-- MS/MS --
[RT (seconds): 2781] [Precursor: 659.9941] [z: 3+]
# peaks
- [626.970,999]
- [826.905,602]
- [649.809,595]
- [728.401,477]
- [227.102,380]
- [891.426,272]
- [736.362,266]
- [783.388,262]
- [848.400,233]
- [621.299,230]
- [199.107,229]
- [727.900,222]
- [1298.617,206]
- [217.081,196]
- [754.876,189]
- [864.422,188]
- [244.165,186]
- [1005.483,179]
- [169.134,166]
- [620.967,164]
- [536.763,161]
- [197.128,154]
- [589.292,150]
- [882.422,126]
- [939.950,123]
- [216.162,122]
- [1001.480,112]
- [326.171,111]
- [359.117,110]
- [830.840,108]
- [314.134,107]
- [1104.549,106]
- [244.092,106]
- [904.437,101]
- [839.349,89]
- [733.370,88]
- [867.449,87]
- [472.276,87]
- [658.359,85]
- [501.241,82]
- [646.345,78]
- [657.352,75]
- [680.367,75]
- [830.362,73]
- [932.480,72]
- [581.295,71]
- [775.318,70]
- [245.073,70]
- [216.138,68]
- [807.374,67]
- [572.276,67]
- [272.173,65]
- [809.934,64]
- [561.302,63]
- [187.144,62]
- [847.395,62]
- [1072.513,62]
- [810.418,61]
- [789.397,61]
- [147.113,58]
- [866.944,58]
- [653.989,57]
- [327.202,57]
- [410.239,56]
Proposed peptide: VPESGPLPEAHQFGGGSSPK
Match confidence: secure
Runners-up: none close
Elemental formula: C87H132N24O29; Calculated monoisotopic mass: 1976.9592 Da; Share of listed intensity explained: 60%; Organism: Bos taurus; Precursor neutral mass: 1976.960 Da; Order not shown by the fragments: P6-L7, P8-E9, G14-S18
Assigned peaks:
y1	147.113
a2	169.134
b2	197.128
int. PE-CO	199.107
int. PE	227.102
y2	244.165
int. PES	314.134
b3	326.171
y10^2	501.241
y11^2	536.763
int. PESGPL	581.295
y7	589.292
y19^3	626.970
y13^2	649.809
prec-H2O^3	653.989
b7	680.367
y8	736.362
y15^2	754.876
y16^2	783.388
y17^2	826.905
y9-NH3	847.395
y9	864.422
y18-H2O^2	882.422
y18^2	891.426
y19^2	939.950
y10	1001.480
y11	1072.513
y13	1298.617
Further peaks fit a co-eluting peptide: SEVTDDLVTDAR, charge 2, m/z 660.82; its peaks: b2 217.081, y5 561.302, y8 904.437, y9 1005.483, y10 1104.549

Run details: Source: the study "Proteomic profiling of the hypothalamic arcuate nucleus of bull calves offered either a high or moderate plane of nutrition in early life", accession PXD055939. Organism of origin: Bos taurus. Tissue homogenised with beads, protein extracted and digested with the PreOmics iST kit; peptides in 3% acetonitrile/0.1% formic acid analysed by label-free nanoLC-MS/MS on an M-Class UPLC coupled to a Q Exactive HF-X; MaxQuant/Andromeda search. Peptides were generated by digestion with trypsin. Fragmentation type: HCD.